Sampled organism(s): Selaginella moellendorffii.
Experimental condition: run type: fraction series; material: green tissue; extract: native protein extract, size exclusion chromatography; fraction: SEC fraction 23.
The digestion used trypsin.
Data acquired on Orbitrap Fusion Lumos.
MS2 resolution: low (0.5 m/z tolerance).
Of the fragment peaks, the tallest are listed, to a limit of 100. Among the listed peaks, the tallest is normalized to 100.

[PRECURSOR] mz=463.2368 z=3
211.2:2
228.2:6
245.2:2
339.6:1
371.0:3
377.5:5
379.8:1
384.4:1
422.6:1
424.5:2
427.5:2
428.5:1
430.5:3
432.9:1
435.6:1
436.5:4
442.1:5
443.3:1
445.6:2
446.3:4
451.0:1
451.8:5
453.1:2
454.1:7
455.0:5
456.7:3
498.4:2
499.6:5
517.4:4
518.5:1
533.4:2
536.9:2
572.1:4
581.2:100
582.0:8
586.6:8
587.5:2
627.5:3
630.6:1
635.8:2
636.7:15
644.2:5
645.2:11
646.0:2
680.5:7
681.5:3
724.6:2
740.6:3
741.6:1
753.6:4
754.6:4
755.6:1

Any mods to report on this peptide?
No, none to report.

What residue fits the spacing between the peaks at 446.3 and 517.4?
Taking the difference yields 71.1, in agreement with alanine (A), residue mass 71.0.

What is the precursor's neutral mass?
From (m/z − 1.00728) × 3 we get 1386.689 Da.

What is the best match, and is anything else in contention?
VQYDDHLAASLR
Chance of being right: 99%

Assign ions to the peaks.
b2-NH3 at 211.2 | b2 at 228.2 | b7^2+ at 436.5 | y4 at 446.3 | y5 at 517.4 | y5 13C at 518.5 | y10^2+ at 581.2 | y11-NH3^2+ at 636.7 | y11^2+ at 645.2

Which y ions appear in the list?
y4, y5, y10 and y11.

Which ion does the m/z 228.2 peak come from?
The ion observed at m/z 228.2 is b2. It represents the first 2 residues (VQ), charge 1+.